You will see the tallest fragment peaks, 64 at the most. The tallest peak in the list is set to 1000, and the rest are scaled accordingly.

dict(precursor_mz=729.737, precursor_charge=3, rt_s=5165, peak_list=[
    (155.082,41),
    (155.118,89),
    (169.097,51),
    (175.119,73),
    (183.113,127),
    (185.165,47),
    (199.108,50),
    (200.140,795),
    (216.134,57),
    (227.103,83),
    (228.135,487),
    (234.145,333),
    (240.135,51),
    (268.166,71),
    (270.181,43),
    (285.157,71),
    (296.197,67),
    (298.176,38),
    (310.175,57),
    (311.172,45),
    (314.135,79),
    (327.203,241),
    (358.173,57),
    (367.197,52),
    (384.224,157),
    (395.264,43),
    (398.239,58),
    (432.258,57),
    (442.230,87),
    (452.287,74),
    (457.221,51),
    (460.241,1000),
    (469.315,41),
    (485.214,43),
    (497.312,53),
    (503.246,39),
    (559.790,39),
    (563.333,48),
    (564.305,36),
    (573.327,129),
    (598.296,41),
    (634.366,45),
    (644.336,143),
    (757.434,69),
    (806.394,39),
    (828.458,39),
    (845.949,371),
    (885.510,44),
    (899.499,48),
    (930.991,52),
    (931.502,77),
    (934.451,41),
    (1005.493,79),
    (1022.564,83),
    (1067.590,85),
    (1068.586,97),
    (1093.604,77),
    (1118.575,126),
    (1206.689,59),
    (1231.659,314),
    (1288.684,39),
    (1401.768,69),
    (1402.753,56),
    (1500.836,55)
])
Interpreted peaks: internal PG (155.08), internal PE-CO (199.11), a2 (200.14), y2-H2O (216.13), internal PE (227.10), b2 (228.14), y2 (234.15), internal GLP (268.17), internal LVG (270.18), b3-NH3 (310.18), internal PES (314.14), b3 (327.20), b4-NH3 (367.20), b4 (384.22), internal AIIP (395.26), y4-H2O (442.23), y4 (460.24), a5 (469.32), internal PGSGW (485.21), b5 (497.31), y5 (573.33), internal PGSGWL (598.30), y16^2+ (845.95), y8 (885.51), y18^2+ (930.99), y9 (1022.56), y10 (1093.60), y11 (1206.69)
Proposed peptide: NLVGLPGSGWLAHQAIIPESK
P(correct): 0.99
Alternatives: none
Calculated mass: 2186.1848 Da; Explained intensity: 65%; Bonds covered: 11 of 20; Taxon: Myxococcus xanthus; Stretches of unproven order: N1-L2, P6-W10, Q14-I16, P18-E19, S20-K21

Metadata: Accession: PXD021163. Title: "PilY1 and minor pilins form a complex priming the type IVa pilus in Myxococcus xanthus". The sample was taken from Myxococcus xanthus DK 1622. Sample conditions: strain: DK1622 derivative. The peptides result from digestion with trypsin. Instrument: Q Exactive.